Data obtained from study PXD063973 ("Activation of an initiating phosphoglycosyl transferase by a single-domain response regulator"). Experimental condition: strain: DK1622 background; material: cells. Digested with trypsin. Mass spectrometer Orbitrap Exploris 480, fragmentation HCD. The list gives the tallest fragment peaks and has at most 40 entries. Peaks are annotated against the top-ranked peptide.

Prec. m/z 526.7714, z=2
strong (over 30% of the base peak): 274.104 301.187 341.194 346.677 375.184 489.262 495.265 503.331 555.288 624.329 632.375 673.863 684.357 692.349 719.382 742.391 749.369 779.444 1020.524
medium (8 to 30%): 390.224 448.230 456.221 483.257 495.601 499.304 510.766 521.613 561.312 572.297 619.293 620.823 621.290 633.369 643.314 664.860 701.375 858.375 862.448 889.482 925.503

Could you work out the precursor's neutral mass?
The m/z less the proton mass (1.00728), all multiplied by 2, is 1051.528 Da.

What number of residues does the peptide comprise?
9 residues in total.

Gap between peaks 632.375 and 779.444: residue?
The residue mass of phenylalanine (F) is 147.068, which matches the gap of 147.069.

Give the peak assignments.
y6: 779.44
y5: 632.38
b3: 274.10
y4: 503.33
y8++: 483.26
y6++: 390.22

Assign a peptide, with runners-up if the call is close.
SGEFESIRK (firm, 98%)